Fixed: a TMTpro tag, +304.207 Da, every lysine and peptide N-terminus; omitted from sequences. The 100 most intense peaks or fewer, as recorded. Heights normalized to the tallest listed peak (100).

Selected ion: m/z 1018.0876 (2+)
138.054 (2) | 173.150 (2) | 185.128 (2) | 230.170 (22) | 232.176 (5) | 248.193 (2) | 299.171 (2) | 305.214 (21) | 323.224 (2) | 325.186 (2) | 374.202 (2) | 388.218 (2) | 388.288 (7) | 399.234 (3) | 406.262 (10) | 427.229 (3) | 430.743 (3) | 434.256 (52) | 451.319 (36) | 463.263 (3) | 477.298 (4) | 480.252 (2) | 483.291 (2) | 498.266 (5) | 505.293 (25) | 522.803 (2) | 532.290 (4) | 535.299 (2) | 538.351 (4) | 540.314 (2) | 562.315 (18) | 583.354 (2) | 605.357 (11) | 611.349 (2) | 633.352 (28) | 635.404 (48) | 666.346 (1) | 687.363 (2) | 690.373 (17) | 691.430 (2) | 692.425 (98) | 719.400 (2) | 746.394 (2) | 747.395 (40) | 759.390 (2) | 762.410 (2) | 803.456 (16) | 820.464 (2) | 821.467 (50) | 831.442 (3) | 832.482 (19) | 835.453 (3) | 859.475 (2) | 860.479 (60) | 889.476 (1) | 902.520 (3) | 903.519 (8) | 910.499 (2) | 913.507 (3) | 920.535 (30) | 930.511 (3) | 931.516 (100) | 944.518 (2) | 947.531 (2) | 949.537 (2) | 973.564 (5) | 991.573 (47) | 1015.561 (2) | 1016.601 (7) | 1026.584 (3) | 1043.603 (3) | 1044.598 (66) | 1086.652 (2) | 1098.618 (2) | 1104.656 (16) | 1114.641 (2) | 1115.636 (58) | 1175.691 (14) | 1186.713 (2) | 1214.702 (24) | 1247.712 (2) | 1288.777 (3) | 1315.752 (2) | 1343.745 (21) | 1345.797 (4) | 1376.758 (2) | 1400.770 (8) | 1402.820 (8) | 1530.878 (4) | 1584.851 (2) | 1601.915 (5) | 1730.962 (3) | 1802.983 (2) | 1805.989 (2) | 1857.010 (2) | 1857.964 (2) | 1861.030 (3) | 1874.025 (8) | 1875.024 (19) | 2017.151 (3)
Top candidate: EAGAGGLAIAVEGPSK
Reliability: almost certain
Modifications: only the fixed ones; Molecular formula: C77[13C]14H153N19[15N]4O28; Calculated monoisotopic mass: 2034.1607 Da; Error: -0.0 ppm; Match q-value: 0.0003; Source protein: Filamin-A (Flna, Q8BTM8); Location: 2265-2280; Precursor neutral mass: 2034.161 Da; Order not shown by the fragments: none
Identified fragments: 451.32 [y1]; 538.35 [y2]; 635.40 [y3]; 692.43 [y4]; 821.47 [y5]; 920.54 [y6]; 991.57 [y7]; 1104.66 [y8]; 1175.69 [y9]; 1288.78 [y10]; 1345.80 [y11]; 1402.82 [y12]; 1530.88 [y14]; 1601.92 [y15]; 434.26 [b1]; 505.29 [b2]; 562.32 [b3]; 633.35 [b4]; 690.37 [b5]; 747.40 [b6]; 860.48 [b7]; 931.52 [b8]; 1044.60 [b9]; 1115.64 [b10]; 1214.70 [b11]; 1343.75 [b12]; 1400.77 [b13]; 1584.85 [b15]; 803.46 [y5-H2O]; 902.52 [y6-H2O]; 973.56 [y7-H2O]; 1086.65 [y8-H2O]; 913.51 [b8-H2O]; 1026.58 [b9-H2O]; 406.26 [a1]; 477.30 [a2]; 605.36 [a4]; 719.40 [a6]; 832.48 [a7]; 903.52 [a8]; 1016.60 [a9]; 1186.71 [a11]; 1315.75 [a12]; 185.13 [internal LA]; 299.17 [internal AGGL]; 305.21 [whole tag]

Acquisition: The sample material stems from Mus musculus. Digested with trypsin. MS/MS acquired on Orbitrap Fusion Lumos.